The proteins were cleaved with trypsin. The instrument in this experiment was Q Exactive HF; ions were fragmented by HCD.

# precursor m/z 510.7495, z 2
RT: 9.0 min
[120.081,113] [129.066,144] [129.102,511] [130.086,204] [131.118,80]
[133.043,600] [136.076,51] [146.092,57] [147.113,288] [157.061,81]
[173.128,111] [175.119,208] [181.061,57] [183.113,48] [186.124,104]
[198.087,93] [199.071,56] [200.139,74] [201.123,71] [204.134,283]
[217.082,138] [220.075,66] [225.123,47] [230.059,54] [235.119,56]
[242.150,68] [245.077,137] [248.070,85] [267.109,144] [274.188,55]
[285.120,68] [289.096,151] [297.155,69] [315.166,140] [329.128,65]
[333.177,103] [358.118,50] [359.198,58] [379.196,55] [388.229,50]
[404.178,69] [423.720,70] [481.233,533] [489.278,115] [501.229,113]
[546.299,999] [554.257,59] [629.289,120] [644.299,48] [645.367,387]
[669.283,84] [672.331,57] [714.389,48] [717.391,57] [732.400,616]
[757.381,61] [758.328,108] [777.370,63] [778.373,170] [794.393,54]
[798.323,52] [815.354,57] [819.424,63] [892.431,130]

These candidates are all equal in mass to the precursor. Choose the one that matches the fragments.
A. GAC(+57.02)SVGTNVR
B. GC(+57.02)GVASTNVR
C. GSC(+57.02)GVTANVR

Answer: A

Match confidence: 0.99
Labelled peaks: 129.066 b2+, 133.043 imm C(cam), 175.119 y1+, 274.188 y2+, 289.096 b3+, 297.155 int(TNV-H2O), 315.166 int(TNV), 358.118 b4-H2O+, 388.229 y3+, 489.278 y4+, 546.299 y5+, 645.367 y6+, 714.389 y7-H2O+, 732.400 y7+, 892.431 y8+